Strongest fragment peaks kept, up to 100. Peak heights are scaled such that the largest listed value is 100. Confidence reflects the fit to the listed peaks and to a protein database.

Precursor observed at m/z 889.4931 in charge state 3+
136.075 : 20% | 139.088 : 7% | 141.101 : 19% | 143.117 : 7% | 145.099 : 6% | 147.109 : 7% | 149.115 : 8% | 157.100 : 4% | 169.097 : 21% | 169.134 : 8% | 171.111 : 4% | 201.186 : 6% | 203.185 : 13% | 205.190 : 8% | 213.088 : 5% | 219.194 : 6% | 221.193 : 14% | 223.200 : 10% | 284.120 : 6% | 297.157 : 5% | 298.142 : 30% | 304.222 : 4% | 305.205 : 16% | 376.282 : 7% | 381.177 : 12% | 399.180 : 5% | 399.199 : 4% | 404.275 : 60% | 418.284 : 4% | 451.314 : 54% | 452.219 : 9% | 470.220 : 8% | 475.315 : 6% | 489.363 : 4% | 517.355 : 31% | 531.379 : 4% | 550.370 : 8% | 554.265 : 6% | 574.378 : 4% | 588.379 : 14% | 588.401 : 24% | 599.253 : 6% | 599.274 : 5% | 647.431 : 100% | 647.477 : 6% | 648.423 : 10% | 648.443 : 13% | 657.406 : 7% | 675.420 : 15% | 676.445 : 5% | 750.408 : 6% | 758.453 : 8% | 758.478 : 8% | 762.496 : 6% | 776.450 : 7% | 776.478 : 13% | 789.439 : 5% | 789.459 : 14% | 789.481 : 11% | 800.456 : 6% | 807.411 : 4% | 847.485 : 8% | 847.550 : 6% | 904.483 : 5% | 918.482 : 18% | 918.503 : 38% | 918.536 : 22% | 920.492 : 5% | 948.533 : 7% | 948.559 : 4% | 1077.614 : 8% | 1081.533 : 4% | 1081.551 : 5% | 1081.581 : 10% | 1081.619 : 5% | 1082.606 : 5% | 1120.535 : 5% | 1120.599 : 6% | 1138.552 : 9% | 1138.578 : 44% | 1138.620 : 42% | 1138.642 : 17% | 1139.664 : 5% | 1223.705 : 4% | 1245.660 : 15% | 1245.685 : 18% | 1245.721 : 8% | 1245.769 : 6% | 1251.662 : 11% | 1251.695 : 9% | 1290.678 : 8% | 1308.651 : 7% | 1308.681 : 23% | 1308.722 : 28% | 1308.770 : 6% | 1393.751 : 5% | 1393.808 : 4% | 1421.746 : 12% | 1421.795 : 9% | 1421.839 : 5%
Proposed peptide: (itraq8)-VLASNEYGIGLPAETAEPVK(itraq8), 99%
PTMs: an iTRAQ 8-plex tag on the N-terminus and an iTRAQ 8-plex tag on K20
Error: -8.0 ppm
Protein match: Titin (TTN, A0ABI8A553)
Position in protein: 27415-27434
Protein's organism: Felis catus
Measured neutral mass: 2665.457 Da
Stretches of unproven order: S4-N5, P12-A13, T15-A16, P18-V19
What each peak is: 647.431 is y3, 404.275 is b1, 451.314 is y1, 1138.620 is b8, 517.355 is b2, 298.142 is int PAE, 1308.722 is b10, 588.401 is b3, 918.536 is b6, 169.097 is int PA, 136.075 is immonium Y, 141.101 is int PA-CO, 1245.685 is y9, 776.478 is y4, 789.481 is b5, 1081.581 is b7, 1421.795 is b11, 1251.695 is b9, 758.478 is y4-H2O, 1290.678 is b10-H2O, 1077.614 is y7, 470.220 is int PAETA, 376.282 is a1, 143.117 is int GI-CO, 1120.599 is b8-H2O, 489.363 is a2, 948.559 is y6, 171.111 is int GI

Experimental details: The sample derives from Felis catus. Experimental condition: time: 7 days post-infection. Enzyme: trypsin. Analysis was carried out on TripleTOF 5600.